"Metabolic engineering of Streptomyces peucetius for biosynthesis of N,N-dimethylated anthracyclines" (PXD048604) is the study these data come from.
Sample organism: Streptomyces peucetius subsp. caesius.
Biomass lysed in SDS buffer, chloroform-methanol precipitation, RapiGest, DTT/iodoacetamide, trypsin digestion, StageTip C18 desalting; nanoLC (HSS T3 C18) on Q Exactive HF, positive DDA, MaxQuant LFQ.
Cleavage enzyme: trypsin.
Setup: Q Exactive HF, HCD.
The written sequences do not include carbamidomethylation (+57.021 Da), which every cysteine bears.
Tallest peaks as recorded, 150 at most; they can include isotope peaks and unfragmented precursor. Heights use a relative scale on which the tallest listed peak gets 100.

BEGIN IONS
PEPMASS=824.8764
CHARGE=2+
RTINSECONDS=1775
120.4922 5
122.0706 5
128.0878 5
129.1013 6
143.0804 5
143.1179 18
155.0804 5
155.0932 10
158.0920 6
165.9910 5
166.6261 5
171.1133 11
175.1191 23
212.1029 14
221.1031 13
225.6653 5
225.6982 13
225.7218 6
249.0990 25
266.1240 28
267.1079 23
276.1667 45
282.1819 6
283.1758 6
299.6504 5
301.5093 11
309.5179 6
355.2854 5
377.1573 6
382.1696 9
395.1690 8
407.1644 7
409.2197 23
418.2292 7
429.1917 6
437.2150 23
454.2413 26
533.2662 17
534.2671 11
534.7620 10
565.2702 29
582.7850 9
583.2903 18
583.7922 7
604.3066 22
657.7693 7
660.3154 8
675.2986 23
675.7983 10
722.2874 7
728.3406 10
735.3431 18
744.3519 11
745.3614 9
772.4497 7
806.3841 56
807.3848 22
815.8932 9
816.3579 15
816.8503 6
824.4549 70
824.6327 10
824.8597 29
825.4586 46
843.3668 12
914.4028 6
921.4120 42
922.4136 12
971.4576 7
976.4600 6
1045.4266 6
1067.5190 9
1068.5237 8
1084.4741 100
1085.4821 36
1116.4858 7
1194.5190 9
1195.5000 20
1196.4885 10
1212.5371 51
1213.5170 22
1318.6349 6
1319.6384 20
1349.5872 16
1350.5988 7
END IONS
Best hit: GLEHQYDAMAGAETR (prob. 0.99)
Modifications: none
Formula: C68H105N21O25S
Calculated monoisotopic mass: 1647.7311 Da
Precursor error: +4.3 ppm
Bonds covered: 11 of 14
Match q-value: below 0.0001
Precursor neutral mass: 1647.738 Da
Fragment ions:
143.1179  a2
158.0920  y1-17
171.1133  b2
175.1191  y1
249.0990  int EH-18
266.1240  int HQ
267.1079  int EH
276.1667  y2
377.1573  int EHQ-18
395.1690  int EHQ
409.2197  a4
429.1917  int HQY
437.2150  b4
533.2662  y5
534.2671  y5 13C
565.2702  b5
604.3066  y6
675.2986  y12(2+)
675.7983  y12(2+) 13C
728.3406  b6
735.3431  y7
806.3841  y8
807.3848  y8 13C
816.3579  precursor-17(2+)
843.3668  b7
914.4028  b8
921.4120  y9
922.4136  y9 13C
1084.4741  y10
1085.4821  y10 13C
1116.4858  b10
1194.5190  y11-18
1195.5000  y11-17
1212.5371  y11
1349.5872  y12
1350.5988  y12 13C